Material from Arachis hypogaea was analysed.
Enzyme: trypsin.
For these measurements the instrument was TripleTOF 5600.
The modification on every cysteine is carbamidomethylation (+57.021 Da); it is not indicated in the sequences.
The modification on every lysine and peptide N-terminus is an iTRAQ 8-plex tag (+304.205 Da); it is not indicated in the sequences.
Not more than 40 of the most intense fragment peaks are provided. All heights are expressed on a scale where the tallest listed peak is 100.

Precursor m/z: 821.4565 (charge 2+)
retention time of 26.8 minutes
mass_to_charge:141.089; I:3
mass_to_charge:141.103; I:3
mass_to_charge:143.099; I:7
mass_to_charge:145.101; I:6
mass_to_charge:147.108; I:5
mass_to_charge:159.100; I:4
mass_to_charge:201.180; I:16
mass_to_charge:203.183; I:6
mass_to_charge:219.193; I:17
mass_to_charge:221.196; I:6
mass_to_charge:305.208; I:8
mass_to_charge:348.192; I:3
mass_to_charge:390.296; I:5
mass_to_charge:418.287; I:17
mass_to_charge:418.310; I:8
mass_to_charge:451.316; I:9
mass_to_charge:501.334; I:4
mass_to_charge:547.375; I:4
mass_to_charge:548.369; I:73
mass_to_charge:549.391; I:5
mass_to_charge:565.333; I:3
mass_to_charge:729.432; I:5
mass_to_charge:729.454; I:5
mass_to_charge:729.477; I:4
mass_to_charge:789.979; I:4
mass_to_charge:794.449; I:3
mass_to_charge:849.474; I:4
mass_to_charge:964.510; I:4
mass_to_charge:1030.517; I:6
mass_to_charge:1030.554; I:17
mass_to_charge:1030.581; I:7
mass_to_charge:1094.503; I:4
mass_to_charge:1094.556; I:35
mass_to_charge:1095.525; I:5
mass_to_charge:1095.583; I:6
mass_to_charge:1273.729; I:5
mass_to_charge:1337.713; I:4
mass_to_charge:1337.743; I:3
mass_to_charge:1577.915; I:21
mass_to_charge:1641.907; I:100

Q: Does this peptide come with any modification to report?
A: Yes, it carries oxidation on M2.

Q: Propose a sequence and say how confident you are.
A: IM[Oxidation]LDWDPK
Confidence in the match: 99%

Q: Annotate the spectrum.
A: y1 = 451.316 | y2 = 548.369 | y4 = 849.474 | y5 = 964.510 | b2 = 565.333 | b6 = 1094.556 | b2-CH4SO = 501.334 | b6-CH4SO = 1030.554 | a1 = 390.296 | precursor = 1641.907

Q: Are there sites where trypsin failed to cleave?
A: No missed sites.

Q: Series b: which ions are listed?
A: b2 and b6.

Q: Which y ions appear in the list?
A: y1, y2, y4 and y5.